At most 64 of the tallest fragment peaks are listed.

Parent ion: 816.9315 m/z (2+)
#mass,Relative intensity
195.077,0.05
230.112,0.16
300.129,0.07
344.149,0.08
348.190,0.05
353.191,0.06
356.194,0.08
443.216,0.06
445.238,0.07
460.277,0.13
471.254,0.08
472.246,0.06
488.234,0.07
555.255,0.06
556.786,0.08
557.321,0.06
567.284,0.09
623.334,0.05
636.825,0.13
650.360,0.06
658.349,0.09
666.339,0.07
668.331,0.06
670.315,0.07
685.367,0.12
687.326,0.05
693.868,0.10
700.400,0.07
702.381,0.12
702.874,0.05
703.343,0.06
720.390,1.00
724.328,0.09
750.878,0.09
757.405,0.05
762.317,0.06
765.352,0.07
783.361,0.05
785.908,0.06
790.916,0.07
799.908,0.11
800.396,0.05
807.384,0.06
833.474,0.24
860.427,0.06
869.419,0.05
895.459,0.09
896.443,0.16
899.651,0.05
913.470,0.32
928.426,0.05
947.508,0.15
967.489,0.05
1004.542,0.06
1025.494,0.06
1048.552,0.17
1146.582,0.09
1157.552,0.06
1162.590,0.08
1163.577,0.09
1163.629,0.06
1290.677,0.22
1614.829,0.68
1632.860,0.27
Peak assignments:
y(4) 460.28
y(5) +Y 623.33
y(6) +P 720.39
y(7) +I 833.47
y(8) +N 947.51
y(9) +T 1048.55
y(10) +N 1162.59
y(11) +Q 1290.68
y(12)++ +I 702.38
b(2) +TQ 230.11
b(4) +IQ 471.25
b(7) +NTN 800.40
b(8) +I 913.47
y(11)-H2O++ 636.83
y(12)-NH3++ 693.87
y(13)-H2O++ 757.41
b(5)-H2O 567.28
b(6)-H2O 668.33
b(7)-NH3 783.36
b(8)-H2O 895.46
b(8)-NH3 896.44
prec 1632.86
int(YLA) 348.19
int(IQN) 356.19
Putative peptide: TQIQNTNIPYLAEK (firm)
Modified residues: none; Theoretical neutral mass: 1631.8519 Da; Precursor mass error: -2.1 ppm; Share of listed intensity explained: 54%; Backbone bonds with an ion: 9 of 13; Measured neutral mass: 1631.848 Da; Residues whose order the peaks leave open: T1-Q2, L11-K14

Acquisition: For digestion, trypsin was used.